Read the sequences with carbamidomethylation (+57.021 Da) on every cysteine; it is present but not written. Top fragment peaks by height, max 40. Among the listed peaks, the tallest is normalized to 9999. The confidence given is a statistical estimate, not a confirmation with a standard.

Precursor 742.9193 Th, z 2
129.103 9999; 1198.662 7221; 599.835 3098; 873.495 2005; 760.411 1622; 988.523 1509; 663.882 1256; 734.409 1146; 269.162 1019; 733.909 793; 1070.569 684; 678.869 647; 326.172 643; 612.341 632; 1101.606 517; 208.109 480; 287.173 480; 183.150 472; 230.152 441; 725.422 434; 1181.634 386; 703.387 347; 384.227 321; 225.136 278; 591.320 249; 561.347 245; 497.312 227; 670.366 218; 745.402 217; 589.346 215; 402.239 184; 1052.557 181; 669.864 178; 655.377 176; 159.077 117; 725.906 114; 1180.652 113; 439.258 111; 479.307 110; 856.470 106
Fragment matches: 589.346 y_5 | 703.387 y_6 +N | 760.411 y_7 +G | 873.495 y_8 +L | 988.523 y_9 +D | 1101.606 y_10 +I | 1198.662 y_11 +P | 599.835 y_11^2+ | 663.882 y_12^2+ +K | 159.077 b_2 +GT | 287.173 b_3 +K | 384.227 b_4 +P | 497.312 b_5 +I | 612.341 b_6 +D | 725.422 b_7 +L | 669.864 b_13^2+ | 129.103 y_1-H2O | 856.470 y_8-NH3 | 1180.652 y_11-H2O | 1181.634 y_11-NH3 | 591.320 y_11-NH3^2+ | 269.162 b_3-H2O | 733.909 prec-H2O^2+ | 734.409 prec-NH3^2+ | 230.152 int(TK) | 326.172 int(PID) | 439.258 int(PIDL) | 670.366 b_13^2+ M+1
Top candidate: GTKPIDLGNGQTRK
Confidence in the match: firm, 99%
Chemical formula: C62H109N21O21 | Theoretical neutral mass: 1483.8107 Da | Precursor error: +9.0 ppm | Explained intensity: 90% | Bond coverage: 9 of 13 | Species: Homo sapiens

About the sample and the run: The sample originates from Homo sapiens. Conditions of this sample: extract: whole proteome; method: triplex SILAC (light/medium/heavy), basic reversed-phase fractionation, Q Exactive; silac mix: light DMSO, medium lenalidomide 1 uM, heavy lenalidomide 10 uM; fraction: 20. Digest: trypsin. The technique used to fragment the peptides was HCD.